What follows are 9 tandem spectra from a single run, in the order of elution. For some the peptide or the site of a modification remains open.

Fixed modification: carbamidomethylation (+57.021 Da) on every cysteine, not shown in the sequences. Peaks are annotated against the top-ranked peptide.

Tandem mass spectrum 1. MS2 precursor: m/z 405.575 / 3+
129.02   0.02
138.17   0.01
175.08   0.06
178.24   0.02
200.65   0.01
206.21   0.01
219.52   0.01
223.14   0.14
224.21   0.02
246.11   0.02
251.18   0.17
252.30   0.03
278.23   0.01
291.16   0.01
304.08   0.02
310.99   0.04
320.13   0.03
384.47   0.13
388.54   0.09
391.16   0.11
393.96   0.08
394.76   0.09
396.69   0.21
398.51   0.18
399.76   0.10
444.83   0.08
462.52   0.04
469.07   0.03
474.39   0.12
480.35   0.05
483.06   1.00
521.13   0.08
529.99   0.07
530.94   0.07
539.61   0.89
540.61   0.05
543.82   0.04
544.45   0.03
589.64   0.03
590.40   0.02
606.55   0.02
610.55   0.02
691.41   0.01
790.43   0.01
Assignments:
175.08  y1 +R
483.06  y7²⁺
539.61  y8²⁺ +L
251.18  b2 +HL
521.13  b8²⁺
223.14  a2
Candidate peptides:
#1 HLKQTYIRR - very strong, 99%
Theoretical neutral mass: 1213.7044 Da; Intensity explained: 54%; Order not fixed by the main ion series: K3-R8

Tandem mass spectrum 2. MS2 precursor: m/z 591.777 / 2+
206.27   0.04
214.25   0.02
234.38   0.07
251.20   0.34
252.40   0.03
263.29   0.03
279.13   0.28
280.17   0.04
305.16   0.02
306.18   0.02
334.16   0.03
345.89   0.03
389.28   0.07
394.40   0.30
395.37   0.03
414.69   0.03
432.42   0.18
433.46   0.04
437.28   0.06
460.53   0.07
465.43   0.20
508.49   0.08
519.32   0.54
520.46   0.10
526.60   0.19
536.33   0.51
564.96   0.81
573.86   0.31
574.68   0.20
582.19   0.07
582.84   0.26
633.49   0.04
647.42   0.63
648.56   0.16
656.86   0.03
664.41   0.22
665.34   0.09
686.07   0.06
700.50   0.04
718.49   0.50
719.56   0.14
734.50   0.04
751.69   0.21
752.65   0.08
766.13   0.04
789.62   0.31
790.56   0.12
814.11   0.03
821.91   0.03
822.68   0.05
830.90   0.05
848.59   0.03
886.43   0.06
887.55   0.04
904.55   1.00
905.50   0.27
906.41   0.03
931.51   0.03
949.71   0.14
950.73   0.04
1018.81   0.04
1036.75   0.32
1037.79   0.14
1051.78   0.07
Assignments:
234.38  y2 +SQ
432.42  y4 +PT
519.32  y5 +S
647.42  y6 +K
718.49  y7 +A
789.62  y8 +A
904.55  y9 +D
1051.78  y10 +F
526.60  y10²⁺
279.13  b2 +MF
394.40  b3 +D
465.43  b4 +A
536.33  b5 +A
664.41  b6 +K
751.69  b7 +S
848.59  b8 +P
949.71  b9 +T
1036.75  b10 +S
700.50  y7-H2O
734.50  b7-NH3
931.51  b9-H2O
251.20  a2
437.28  a4
582.84  parent-H2O²⁺
433.46  y4 13C
520.46  y5 13C
648.56  y6 13C
665.34  b6 13C
719.56  y7 13C
752.65  b7 13C
790.56  y8 13C
905.50  y9 13C
950.73  b9 13C
1037.79  b10 13C
Candidate peptides:
#1 MFDAAKSPTSQ - very strong, 99%
Theoretical neutral mass: 1181.5387 Da; Intensity explained: 76%; Order not fixed by the main ion series: none

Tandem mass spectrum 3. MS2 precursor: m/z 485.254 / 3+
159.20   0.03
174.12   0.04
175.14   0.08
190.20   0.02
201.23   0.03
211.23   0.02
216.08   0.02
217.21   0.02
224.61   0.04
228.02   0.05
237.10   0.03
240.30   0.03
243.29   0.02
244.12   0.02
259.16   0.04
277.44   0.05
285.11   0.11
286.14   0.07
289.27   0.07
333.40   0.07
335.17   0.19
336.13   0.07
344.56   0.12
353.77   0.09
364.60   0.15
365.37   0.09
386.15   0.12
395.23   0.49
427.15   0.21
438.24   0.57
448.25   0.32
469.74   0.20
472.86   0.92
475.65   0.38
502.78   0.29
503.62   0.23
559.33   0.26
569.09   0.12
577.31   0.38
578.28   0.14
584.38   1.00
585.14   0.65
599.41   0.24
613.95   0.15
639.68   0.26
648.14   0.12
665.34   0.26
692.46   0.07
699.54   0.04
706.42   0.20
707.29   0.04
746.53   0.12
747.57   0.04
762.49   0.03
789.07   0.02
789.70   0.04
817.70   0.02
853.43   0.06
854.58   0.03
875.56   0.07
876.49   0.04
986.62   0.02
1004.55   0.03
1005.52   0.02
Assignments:
175.14  y1 +R
577.31  b4
1004.55  b8
502.78  b8²⁺
559.33  b4-H2O
386.15  a3
1005.52  b8 13C
Candidate peptides:
#1 YYSYGLEKKFR - weak, 50%
#2 something else - weak, 50%

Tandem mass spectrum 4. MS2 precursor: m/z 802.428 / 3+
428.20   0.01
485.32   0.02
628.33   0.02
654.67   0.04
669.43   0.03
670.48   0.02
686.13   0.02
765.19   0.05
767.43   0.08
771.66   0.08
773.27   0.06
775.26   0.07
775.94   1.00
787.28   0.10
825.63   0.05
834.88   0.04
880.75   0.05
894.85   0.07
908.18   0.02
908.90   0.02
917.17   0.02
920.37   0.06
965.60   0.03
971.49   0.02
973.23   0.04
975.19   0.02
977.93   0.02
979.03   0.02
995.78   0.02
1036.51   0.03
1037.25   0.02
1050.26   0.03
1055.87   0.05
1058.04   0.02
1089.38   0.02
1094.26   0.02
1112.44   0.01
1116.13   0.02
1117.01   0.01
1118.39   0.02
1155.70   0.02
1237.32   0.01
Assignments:
654.67  y12²⁺
787.28  y14²⁺ +HK
908.18  y16²⁺ +LE
1036.51  y18²⁺ +QE
1155.70  b10
834.88  b14²⁺
Candidate peptides:
#1 GLYQELEHKGRLEDLGAALHR - strong, 90%
Theoretical neutral mass: 2404.2611 Da; Intensity explained: 11%; Order not fixed by the main ion series: G1-Y3, Q4-E5, L6-E7, H8-K9, R11-D14, L15-R21

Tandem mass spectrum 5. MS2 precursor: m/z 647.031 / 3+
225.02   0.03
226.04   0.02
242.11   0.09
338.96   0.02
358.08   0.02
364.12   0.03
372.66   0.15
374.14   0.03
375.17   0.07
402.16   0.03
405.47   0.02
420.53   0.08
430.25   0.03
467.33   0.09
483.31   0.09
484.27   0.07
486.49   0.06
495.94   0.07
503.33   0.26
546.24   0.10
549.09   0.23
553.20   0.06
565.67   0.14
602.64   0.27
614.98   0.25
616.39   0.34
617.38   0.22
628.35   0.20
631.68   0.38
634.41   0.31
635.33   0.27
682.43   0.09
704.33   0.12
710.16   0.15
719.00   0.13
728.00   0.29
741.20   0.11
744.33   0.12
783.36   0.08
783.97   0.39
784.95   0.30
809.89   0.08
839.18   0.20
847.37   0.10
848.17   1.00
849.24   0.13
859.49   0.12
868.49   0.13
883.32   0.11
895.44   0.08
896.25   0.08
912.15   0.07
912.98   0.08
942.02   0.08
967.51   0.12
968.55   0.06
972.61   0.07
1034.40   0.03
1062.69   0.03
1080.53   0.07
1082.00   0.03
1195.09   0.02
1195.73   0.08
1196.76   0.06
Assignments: -
Candidate peptides: unassigned

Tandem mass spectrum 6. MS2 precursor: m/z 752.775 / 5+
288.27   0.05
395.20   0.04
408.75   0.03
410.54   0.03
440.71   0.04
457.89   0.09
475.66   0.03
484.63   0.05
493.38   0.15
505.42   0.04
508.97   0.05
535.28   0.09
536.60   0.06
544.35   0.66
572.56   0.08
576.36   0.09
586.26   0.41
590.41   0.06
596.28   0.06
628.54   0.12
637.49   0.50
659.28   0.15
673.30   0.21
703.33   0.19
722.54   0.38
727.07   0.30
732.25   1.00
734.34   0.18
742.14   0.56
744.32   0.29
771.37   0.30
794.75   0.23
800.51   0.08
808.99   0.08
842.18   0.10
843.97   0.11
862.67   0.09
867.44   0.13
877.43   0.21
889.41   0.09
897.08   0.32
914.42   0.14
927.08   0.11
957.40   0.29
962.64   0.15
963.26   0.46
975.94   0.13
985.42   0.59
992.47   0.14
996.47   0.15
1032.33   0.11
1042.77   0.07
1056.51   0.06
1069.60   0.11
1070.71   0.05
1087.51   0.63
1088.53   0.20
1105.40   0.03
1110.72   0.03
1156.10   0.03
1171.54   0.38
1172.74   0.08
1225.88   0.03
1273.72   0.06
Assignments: -
Candidate peptides: unidentified

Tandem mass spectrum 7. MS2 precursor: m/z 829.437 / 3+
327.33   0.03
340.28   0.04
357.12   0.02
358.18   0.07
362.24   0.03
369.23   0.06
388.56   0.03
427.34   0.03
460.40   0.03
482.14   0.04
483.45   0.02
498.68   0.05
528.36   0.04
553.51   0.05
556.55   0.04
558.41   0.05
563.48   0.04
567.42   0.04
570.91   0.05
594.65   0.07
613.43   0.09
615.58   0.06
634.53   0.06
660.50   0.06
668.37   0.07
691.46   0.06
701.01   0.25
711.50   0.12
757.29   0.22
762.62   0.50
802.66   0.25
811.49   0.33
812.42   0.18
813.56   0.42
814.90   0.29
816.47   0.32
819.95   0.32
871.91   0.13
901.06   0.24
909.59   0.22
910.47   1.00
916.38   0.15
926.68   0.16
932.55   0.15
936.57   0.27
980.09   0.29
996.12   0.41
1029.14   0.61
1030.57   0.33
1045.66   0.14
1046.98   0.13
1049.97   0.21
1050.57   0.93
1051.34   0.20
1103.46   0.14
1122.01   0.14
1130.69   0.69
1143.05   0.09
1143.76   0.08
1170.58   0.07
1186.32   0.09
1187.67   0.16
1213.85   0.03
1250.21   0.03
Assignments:
816.47  y7
901.06  y16²⁺
936.57  y17²⁺ +A
980.09  y18²⁺ +S
1030.57  y19²⁺ +T
1130.69  y21²⁺ +SL
427.34  b4
528.36  b5 +T
1143.76  b11
1170.58  b22²⁺
668.37  b7-H2O
Candidate peptides:
#1 LISLTSALDDNKDGNINIDDLVK - strong, 90%
Theoretical neutral mass: 2485.2912 Da; Intensity explained: 21%; Order not fixed by the main ion series: S3-L4, L8-N11, K12-I16, N17-V22

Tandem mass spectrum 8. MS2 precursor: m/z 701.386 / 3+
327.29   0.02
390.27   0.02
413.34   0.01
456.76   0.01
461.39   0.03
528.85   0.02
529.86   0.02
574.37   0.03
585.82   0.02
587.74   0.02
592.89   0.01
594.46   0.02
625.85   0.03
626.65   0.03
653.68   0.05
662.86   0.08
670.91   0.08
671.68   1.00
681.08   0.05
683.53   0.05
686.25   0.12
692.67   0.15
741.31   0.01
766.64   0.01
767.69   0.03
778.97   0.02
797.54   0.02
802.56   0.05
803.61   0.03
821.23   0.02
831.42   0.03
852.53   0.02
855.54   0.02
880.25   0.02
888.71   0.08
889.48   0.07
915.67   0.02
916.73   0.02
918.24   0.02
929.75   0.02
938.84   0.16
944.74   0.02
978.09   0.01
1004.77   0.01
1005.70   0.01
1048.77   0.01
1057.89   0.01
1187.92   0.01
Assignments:
461.39  y4
574.37  y5 +L
802.56  y7 +VE
915.67  y8 +L
653.68  y11²⁺ +MQM
767.69  y13²⁺ +EV
831.42  y14²⁺ +K
888.71  y15²⁺ +N
625.85  y16³⁺ +V
327.29  b3 +NLV
594.46  b10²⁺
803.61  y7 13C
Candidate peptides:
#1 NLVNKEVMQMLVELAKSR - very strong, 99%
Theoretical neutral mass: 2101.1388 Da; Intensity explained: 16%; Order not fixed by the main ion series: N1-L2, E6-V7, M8-M10, V12-E13, A15-R18

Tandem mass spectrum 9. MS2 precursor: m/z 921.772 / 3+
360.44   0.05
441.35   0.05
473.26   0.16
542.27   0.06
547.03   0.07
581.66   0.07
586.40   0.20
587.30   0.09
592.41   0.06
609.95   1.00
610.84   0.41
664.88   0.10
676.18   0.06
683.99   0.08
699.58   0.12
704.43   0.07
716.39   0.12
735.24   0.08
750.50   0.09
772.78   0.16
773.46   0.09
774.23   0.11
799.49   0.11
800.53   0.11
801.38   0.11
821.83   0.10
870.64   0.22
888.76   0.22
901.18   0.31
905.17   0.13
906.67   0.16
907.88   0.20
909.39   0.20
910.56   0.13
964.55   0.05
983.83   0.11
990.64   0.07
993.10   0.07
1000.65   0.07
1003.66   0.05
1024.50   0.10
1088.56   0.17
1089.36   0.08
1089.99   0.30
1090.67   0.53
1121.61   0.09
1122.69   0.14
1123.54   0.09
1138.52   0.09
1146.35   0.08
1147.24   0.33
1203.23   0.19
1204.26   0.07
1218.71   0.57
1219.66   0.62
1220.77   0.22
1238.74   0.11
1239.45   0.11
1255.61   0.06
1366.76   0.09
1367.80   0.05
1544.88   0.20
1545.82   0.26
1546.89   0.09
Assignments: -
Candidate peptides: unidentified

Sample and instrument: The runs appear to be MaxQuant result tables from an Orbitrap Elite acquisition labelled 'Sol', possibly a soluble fraction, numbered 2 to 6. The proteins underwent trypsin digestion. Fragment tolerance: 0.5 m/z.